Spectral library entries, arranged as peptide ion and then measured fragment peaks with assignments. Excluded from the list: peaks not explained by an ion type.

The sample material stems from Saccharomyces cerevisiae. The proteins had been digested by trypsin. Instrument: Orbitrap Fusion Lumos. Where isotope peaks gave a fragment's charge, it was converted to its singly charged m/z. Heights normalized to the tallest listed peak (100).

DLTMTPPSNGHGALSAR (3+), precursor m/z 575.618
{199.108, 1.5} "int. TP"
{201.124, 18.5} "a2"
{205.101, 4.3} "int. TM-CO"
{215.140, 1.1} "int. LT"
{229.119, 7.6} "b2"
{233.096, 4.3} "int. TM"
{242.151, 1.8} "int. GAL"
{312.156, 7.9} "b3-H2O"
{330.167, 7.2} "b3"
{333.189, 1.2} "y3"
{334.144, 1.8} "int. TMT"
{443.197, 1.5} "b4-H2O"
{446.273, 1.3} "y4"
{517.311, 1.1} "y5"
{544.245, 1.1} "b5-H2O"
{573.297, 2.4} "y12-H2O²⁺"
{711.392, 4.6} "y7"
{768.413, 5.7} "y8"
{882.456, 4.9} "y9"
{951.476, 1.8} "y10-H2O"
{969.488, 12.0} "y10"
{1048.526, 4.9} "y11-H2O"
{1066.542, 52.1} "y11"
{1146.573, 5.8} "y12-NH3"
{1163.595, 100.0} "y12"
{1246.630, 5.0} "y13-H2O"
{1264.643, 9.7} "y13"
{1377.671, 1.9} "y14-H2O"
{1478.722, 2.0} "y15-H2O"
Match confidence: 99%

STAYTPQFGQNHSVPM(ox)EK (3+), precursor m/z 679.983
{189.087, 14.3} "b2"
{198.123, 4.8} "int. PQ-CO"
{207.113, 12.7} "int. AY-CO"
{226.119, 18.8} "int. PQ"
{235.108, 7.4} "int. AY"
{242.114, 27.9} "b3-H2O"
{245.096, 8.5} "int. PM(ox)"
{258.144, 5.4} "y2-H2O"
{260.124, 9.5} "b3"
{265.119, 9.3} "int. YT"
{276.156, 5.2} "y2"
{336.157, 9.6} "int. TAY"
{405.178, 5.3} "b4-H2O"
{456.246, 22.0} "y4-CH4SO"
{520.245, 63.7} "y4"
{706.346, 6.1} "y6"
{709.331, 6.7} "y12²⁺"
{749.349, 5.2} "b7"
{808.381, 11.8} "b15²⁺"
{881.395, 5.5} "y15-NH3²⁺"
{1078.523, 12.6} "y10-CH4SO"
{1142.527, 13.1} "y10"
{1225.595, 9.1} "y11-CH4SO"
{1289.591, 13.5} "y11"
{1399.636, 10.7} "y12-H2O"
{1450.708, 48.4} "y13-CH4SO"
{1514.708, 100.0} "y13"
Match confidence: 98%

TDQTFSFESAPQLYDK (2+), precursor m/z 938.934
{189.088, 3.7} "a2"
{202.118, 3.5} "int. QT-CO"
{212.103, 12.7} "int. QT-H2O"
{217.082, 14.9} "b2"
{221.128, 5.5} "int. TF-CO"
{226.118, 21.0} "int. PQ"
{230.113, 7.3} "int. QT"
{235.107, 3.8} "int. FS"
{244.093, 11.7} "int. DQ"
{249.124, 7.8} "int. TF"
{262.140, 14.4} "y2"
{327.131, 11.7} "b3-H2O"
{339.203, 16.7} "int. PQL"
{345.140, 19.1} "b3"
{410.241, 4.7} "int. APQL"
{425.204, 18.0} "y3"
{428.179, 16.2} "b4-H2O"
{446.188, 17.1} "b4"
{502.267, 5.1} "int. PQLY"
{538.289, 14.0} "y4"
{575.247, 8.1} "b5-H2O"
{617.294, 18.6} "int. PQLYD"
{649.319, 3.6} "y5-NH3"
{745.388, 5.5} "y6-H2O"
{763.400, 100.0} "y6"
{834.437, 18.8} "y7"
{921.468, 33.0} "y8"
{1032.494, 5.4} "y9-H2O"
{1050.511, 26.7} "y9"
{1197.580, 24.4} "y10"
{1284.613, 48.5} "y11"
{1431.684, 30.2} "y12"
{1532.725, 13.4} "y13"
Match confidence: 99%

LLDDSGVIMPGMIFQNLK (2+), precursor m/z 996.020
{199.181, 8.4} "a2"
{227.176, 4.9} "b2"
{244.129, 3.9} "int. SGV"
{260.088, 2.1} "int. DSG"
{276.135, 2.0} "int. FQ"
{286.122, 4.3} "int. MPG"
{318.093, 1.9} "int. DDS"
{342.203, 3.2} "b3"
{344.146, 3.4} "int. LDD"
{357.214, 6.1} "y3-NH3"
{359.157, 6.7} "int. DSGV"
{374.241, 3.7} "y3"
{375.116, 3.0} "int. DDSG"
{399.207, 4.0} "int. IMPG"
{431.178, 2.0} "int. LDDS"
{457.232, 3.3} "b4"
{484.290, 2.3} "y4-H2O"
{485.273, 2.5} "y4-NH3"
{502.299, 5.1} "y4"
{546.276, 2.9} "int. PGMIF"
{583.275, 2.3} "b6-H2O"
{601.284, 3.9} "b6"
{649.368, 16.8} "y5"
{672.357, 6.4} "a7"
{674.334, 4.2} "int. PGMIFQ"
{682.342, 5.4} "b7-H2O"
{700.353, 13.6} "b7"
{762.453, 5.7} "y6"
{813.438, 3.3} "b8"
{893.494, 2.6} "y7"
{950.513, 5.8} "y8"
{1030.543, 10.5} "y9-NH3"
{1047.567, 100.0} "y9"
{1161.579, 3.4} "y10-NH3"
{1178.607, 46.5} "y10"
{1291.692, 40.1} "y11"
{1390.761, 4.8} "y12"
{1447.783, 8.9} "y13"
{1534.815, 4.5} "y14"
{1649.842, 2.1} "y15"
{1764.865, 3.5} "y16"
Match confidence: 99%

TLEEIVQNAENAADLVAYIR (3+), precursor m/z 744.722
{187.144, 46.6} "a2"
{215.139, 47.5} "b2"
{284.198, 37.4} "int. LVA"
{451.267, 27.9} "y3"
{473.229, 42.5} "b4"
{522.304, 88.9} "y4"
{568.301, 26.4} "b5-H2O"
{586.310, 38.5} "b5"
{621.374, 70.9} "y5"
{685.379, 20.2} "b6"
{734.458, 42.2} "y6"
{849.484, 100.0} "y7"
{920.521, 98.5} "y8"
{991.563, 20.2} "y9"
{1105.599, 59.3} "y10"
{1234.635, 21.8} "y11"
Match confidence: 99%